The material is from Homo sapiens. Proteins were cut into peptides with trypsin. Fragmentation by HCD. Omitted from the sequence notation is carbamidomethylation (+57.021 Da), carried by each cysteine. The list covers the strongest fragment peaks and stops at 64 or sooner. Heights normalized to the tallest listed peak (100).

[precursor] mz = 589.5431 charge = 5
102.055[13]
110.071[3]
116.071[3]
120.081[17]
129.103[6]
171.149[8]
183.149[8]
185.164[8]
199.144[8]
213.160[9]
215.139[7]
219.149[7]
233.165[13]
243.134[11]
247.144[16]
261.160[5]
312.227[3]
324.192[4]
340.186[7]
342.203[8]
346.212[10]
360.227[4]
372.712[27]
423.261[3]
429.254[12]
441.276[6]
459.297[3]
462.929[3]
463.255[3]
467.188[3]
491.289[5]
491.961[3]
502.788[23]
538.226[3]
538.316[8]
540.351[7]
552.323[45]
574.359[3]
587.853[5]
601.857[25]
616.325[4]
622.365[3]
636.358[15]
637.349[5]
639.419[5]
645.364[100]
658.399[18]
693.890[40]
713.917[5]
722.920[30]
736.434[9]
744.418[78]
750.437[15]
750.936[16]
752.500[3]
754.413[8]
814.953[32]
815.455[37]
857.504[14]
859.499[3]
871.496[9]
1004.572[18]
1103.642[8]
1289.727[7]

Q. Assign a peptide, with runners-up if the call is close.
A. KAQLVVIAHDVDPIELVVFLPALCRK [confident, 99%]

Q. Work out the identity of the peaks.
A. [(102.055, "imm. E"), (110.071, "imm. H"), (120.081, "imm. F"), (129.103, "y1-H2O"), (171.149, "int(VV-CO)"), (185.164, "int(LV-CO)"), (199.144, "int(VV)"), (213.160, "int(LV)"), (215.139, "int(IE-CO)"), (219.149, "int(VF-CO)"), (233.165, "int(FL-CO)"), (243.134, "int(IE)"), (247.144, "int(VF)"), (261.160, "int(FL)"), (312.227, "int(LVV)"), (324.192, "int(ELV-H2O)"), (340.186, "int(PIE)"), (342.203, "int(ELV)"), (346.212, "int(VVF)"), (360.227, "int(VFL)"), (372.712, "y6^2"), (429.254, "y7^2"), (459.297, "int(LVVF)"), (462.929, "b13^3"), (467.188, "int(HDVD)"), (502.788, "y8^2"), (538.316, "b10^2"), (540.351, "b5"), (552.323, "y9^2"), (587.853, "b11^2"), (601.857, "y10^2"), (636.358, "b12-H2O^2"), (639.419, "b6"), (645.364, "b12^2"), (658.399, "y11^2"), (693.890, "b13^2"), (713.917, "y12-H2O^2"), (722.920, "y12^2"), (744.418, "y6"), (750.437, "b14^2"), (750.936, "b14^2 13C"), (752.500, "b7"), (814.953, "b15^2"), (815.455, "b15^2 13C"), (857.504, "y7"), (871.496, "b16^2"), (1004.572, "y8"), (1103.642, "y9"), (1289.727, "b12")]

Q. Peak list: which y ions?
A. y6, y7, y8, y9, y10, y11 and y12.

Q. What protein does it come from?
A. Large ribosomal subunit protein eL8 (RPL7A, P62424), residues 151 to 176.